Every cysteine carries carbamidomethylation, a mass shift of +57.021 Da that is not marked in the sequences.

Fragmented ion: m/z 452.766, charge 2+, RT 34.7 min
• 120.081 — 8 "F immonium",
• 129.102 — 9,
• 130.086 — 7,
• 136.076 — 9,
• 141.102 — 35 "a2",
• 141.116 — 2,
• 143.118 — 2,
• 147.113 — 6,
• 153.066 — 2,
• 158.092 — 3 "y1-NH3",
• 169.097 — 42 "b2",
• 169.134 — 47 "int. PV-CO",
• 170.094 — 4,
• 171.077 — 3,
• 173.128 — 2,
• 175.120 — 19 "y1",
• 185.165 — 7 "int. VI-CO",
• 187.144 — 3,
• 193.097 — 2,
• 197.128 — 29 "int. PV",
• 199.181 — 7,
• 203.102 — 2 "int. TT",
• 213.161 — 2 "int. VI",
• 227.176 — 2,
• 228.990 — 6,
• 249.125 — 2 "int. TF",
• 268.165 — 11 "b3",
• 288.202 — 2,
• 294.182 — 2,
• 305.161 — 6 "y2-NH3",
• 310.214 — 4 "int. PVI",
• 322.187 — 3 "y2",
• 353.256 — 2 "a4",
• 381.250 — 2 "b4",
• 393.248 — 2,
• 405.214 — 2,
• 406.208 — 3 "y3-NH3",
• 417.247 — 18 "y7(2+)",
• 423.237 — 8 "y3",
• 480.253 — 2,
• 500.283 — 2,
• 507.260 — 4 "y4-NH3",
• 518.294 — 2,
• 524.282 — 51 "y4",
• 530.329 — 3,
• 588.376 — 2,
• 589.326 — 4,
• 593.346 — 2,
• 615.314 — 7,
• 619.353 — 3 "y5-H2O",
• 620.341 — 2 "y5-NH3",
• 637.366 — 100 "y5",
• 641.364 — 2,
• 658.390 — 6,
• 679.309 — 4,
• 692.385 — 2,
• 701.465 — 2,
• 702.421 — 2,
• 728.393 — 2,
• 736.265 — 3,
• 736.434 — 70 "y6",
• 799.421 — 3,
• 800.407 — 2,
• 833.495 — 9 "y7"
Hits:
1) APVITTFR - 99%
PTMs: none
Peptide ends: one end was not made by the enzyme

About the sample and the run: The sample: organism: Metallosphaera javensis; material: whole cells; treatment: none (host monoculture). The enzyme used for digestion was trypsin. The mass spectrometer used was Orbitrap Exploris 480, with HCD as the fragmentation method.